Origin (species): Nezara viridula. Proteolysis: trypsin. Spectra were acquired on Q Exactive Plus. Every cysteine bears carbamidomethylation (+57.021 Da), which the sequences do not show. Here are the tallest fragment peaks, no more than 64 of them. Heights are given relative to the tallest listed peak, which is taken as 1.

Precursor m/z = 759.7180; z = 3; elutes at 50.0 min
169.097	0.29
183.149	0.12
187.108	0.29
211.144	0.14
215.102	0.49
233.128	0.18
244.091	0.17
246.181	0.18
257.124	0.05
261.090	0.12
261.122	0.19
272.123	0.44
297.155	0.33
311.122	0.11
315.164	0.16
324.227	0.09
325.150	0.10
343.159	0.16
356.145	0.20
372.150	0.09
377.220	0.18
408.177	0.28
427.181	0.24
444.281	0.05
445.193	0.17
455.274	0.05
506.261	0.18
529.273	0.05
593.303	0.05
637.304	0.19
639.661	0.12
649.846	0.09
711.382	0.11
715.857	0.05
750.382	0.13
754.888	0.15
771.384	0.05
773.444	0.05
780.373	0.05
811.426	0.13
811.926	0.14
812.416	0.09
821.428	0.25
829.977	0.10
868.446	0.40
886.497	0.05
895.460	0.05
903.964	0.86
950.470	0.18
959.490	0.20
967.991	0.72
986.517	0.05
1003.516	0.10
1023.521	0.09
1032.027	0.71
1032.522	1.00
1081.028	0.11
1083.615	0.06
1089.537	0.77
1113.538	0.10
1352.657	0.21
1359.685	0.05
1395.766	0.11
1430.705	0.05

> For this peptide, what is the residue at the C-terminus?
That is lysine (K).

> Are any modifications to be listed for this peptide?
The answer is no.

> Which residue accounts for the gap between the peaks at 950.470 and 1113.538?
That is a gap of 163.068, so it matches tyrosine (Y) (residue mass 163.063).

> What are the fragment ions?
y(2) +VK = 246.181, y(3) +M = 377.220, y(4) +E = 506.261, y(5) +M = 637.304, y(6) +L = 750.382, y(7) +A = 821.428, y(8) +E = 950.470, y(9) +Y = 1113.538, y(12) +PAA = 1352.657, y(13)++ +R = 754.888, y(14)++ +L = 811.426, y(15)++ +N = 868.446, y(16)++ +A = 903.964, y(17)++ +Q = 967.991, y(18)++ +A = 1003.516, y(19)++ +G = 1032.027, y(20)++ +D = 1089.537, b(2) +VD = 215.102, b(3) +G = 272.123, b(4) +A = 343.159, y(16)-NH3++ = 895.460, y(17)-NH3++ = 959.490, y(19)-NH3++ = 1023.521, y(20)-NH3++ = 1081.028, b(4)-H2O = 325.150, b(16)-H2O++ = 811.926, b(16)-NH3++ = 812.416, a(2) = 187.108, a(4) = 315.164, internal PA = 169.097, internal DGA = 244.091, internal GAQ = 257.124, internal ME = 261.090, internal DGAQ = 372.150, internal ANLR = 455.274, y(19)++ iso1 = 1032.522

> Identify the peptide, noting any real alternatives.
VDGAQANLRPAAYEALMEMVK, 0.99

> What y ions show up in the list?
y2, y3, y4, y5, y6, y7, y8, y9, y12, y13, y14, y15, y16, y17, y18, y19 and y20.

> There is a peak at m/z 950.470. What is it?
m/z 950.470 is assigned as y(8), that is, the last 8 residues (EALMEMVK), charge 1+.

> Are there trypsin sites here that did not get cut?
Missed sites: 0.

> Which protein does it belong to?
Importin N-terminal domain-containing protein (NEZAVI_LOCUS460, A0A9P0GZ94), residues 528 to 548.